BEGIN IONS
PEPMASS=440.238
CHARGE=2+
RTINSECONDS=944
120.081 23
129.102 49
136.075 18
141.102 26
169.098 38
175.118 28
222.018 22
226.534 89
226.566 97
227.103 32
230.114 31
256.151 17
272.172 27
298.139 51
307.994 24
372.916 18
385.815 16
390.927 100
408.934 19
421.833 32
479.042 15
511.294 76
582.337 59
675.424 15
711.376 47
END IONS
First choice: APEAPAAPR
Posterior probability: 99%
PTMs: none
Matched intensity: 38%
Backbone bonds with an ion: 5 of 8
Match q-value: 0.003
Protein match: Eukaryotic translation initiation factor 3 subunit C (NIP1, S8FND6)
Location: 200-208
Precursor neutral mass: 878.461 Da
Stretches of unproven order: A1-P2, P5-A7
Peak assignments: a2 = 141.102; b2 = 169.098; y1 = 175.118; y5^2 = 256.151; y2 = 272.172; b3 = 298.139; y5 = 511.294; y6 = 582.337; y7 = 711.376

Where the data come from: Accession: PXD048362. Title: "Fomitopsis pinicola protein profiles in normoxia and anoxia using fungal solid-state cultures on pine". Sample origin: Fomitopsis pinicola. Proteolytic enzyme: trypsin. The spectra were recorded on Orbitrap Exploris 480.